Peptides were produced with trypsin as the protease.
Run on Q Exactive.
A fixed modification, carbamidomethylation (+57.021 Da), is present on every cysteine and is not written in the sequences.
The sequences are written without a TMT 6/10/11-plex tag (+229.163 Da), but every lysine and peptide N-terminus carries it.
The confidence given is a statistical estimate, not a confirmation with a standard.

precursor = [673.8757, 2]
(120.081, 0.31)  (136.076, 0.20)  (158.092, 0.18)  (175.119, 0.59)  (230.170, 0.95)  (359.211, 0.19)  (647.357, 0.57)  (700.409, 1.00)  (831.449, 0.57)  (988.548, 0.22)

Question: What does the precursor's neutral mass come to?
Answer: 1345.737 Da, obtained as 2 × (m/z − 1.00728).

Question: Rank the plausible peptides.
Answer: EIIDMVLER
Probability correct: 98%
Could also be: none

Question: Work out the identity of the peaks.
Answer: 158.092: y1-NH3, 175.119: y1, 230.170: tag ion, 359.211: b1, 647.357: y5, 700.409: b4, 831.449: b5, 988.548: y8

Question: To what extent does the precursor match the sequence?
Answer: Referenced to the computed m/z of 673.8812, the error is -8.1 ppm.

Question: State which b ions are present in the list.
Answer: b1, b4 and b5.

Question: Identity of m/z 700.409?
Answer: The m/z 700.409 peak is b4, meaning the first 4 residues (EIID), charge 1+.

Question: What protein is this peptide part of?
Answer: Tubulin alpha chain (tuba5, Q6NWI0), residues 113 to 121.